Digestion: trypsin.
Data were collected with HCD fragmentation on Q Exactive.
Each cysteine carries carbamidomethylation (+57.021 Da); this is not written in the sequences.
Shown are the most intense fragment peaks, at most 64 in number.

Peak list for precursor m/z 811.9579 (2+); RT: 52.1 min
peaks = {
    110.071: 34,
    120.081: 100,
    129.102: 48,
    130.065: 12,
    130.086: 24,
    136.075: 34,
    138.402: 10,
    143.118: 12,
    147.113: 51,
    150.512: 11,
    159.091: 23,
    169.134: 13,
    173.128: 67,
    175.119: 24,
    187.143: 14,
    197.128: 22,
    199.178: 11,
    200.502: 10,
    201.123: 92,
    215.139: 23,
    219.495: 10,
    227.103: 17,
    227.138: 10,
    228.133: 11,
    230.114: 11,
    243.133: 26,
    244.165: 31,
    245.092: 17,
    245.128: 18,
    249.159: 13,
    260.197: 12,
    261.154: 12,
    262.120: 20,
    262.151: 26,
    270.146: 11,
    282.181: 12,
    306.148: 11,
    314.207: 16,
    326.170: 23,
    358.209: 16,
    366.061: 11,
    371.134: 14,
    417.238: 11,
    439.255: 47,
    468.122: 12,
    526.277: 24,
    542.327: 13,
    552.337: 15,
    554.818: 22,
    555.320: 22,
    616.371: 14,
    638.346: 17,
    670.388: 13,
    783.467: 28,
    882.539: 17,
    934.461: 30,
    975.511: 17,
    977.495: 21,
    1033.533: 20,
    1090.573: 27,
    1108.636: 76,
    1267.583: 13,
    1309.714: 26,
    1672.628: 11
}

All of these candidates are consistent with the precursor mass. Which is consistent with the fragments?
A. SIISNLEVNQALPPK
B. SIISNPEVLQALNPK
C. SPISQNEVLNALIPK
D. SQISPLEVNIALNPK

Pick B, SIISNPEVLQALNPK.

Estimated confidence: 0.99
Explained peaks: 129.102: y1-H2O, 130.086: y1-NH3, 147.113: y1, 173.128: a2, 201.123: b2, 227.138: y2-NH3, 244.165: y2, 314.207: b3, 326.170: PEV internal, 358.209: y3, 439.255: PEVL internal, 542.327: y5, 554.818: y10++, 555.320: y10++ M+1, 638.346: PEVLQA internal, 670.388: y6, 783.467: y7, 882.539: y8, 1108.636: y10, 1309.714: y12